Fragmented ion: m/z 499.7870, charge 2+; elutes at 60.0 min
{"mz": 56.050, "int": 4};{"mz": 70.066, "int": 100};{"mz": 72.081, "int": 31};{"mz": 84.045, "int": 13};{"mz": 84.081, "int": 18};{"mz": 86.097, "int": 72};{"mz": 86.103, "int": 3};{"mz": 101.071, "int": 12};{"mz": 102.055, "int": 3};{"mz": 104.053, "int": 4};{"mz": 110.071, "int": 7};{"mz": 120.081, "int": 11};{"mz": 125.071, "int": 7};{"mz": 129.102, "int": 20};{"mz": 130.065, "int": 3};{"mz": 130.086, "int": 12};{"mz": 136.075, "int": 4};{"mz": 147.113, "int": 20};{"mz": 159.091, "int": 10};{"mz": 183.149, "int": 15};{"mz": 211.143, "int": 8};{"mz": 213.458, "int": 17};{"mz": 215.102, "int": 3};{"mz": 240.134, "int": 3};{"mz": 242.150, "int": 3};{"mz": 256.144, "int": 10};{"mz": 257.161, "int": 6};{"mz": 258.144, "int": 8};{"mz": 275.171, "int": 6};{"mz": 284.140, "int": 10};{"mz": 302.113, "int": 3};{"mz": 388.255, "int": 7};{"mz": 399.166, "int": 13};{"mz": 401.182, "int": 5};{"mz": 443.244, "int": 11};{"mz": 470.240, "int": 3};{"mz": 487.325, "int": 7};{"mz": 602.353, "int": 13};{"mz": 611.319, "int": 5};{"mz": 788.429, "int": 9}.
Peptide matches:
  LPWDVLQK, firm, 99%
PTMs: none | Calculated mass: 997.5597 Da | Precursor error: -0.2 ppm | Cleavages seen: 7 of 7 | Taxon: Fructobacillus tropaeoli
What each peak is: 70.066 imm. P | 72.081 imm. V | 84.045 imm. Q-NH3 | 84.081 imm. K-NH3 | 86.097 imm. L/I | 101.071 imm. Q | 129.102 y1-H2O | 130.086 y1-NH3 | 147.113 y1 | 159.091 imm. W | 183.149 a2 | 211.143 b2 | 215.102 internal DV | 242.150 internal LQ | 256.144 internal PW-CO | 257.161 y2-H2O | 258.144 y2-NH3 | 275.171 y2 | 284.140 internal PW | 302.113 internal WD | 388.255 y3 | 399.166 internal PWD | 401.182 internal WDV | 443.244 y7++ | 487.325 y4 | 602.353 y5 | 611.319 b5 | 788.429 y6

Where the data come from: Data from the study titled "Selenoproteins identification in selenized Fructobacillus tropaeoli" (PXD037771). The biological material was derived from Fructobacillus tropaeoli. The sample: strain: CRL 2034; material: cell-free extract; medium: MRSf; time: 24 h growth; extract: size-exclusion chromatography selenium peak fraction, trypsin digest. Proteins were cut into peptides with trypsin. Mass spectrometer: Q Exactive HF. Fragmentation method: HCD.